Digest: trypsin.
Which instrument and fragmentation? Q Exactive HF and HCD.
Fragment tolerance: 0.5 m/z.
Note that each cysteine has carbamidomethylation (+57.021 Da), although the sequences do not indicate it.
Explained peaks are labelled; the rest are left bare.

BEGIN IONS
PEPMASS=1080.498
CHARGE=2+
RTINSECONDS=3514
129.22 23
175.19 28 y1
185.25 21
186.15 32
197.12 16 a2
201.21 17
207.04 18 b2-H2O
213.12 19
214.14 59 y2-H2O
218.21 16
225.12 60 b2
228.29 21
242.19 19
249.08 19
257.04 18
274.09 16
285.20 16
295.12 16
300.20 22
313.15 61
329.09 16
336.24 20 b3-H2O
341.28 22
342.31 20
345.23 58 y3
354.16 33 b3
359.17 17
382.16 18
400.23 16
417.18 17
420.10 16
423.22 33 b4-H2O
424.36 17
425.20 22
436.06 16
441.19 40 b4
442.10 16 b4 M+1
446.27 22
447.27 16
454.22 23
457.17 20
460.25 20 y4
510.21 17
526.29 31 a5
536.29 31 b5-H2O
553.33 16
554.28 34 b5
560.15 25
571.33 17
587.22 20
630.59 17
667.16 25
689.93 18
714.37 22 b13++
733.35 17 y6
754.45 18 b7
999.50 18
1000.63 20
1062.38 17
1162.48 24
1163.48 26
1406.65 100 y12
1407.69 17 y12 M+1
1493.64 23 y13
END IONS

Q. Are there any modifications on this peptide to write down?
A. None.

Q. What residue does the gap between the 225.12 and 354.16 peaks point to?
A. Subtraction gives 129.04, which matches the residue mass of glutamate (E) (129.04).

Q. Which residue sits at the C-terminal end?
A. Arginine [R].

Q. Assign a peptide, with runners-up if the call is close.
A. SHESLLSPCSTVECLDLGR (0.90)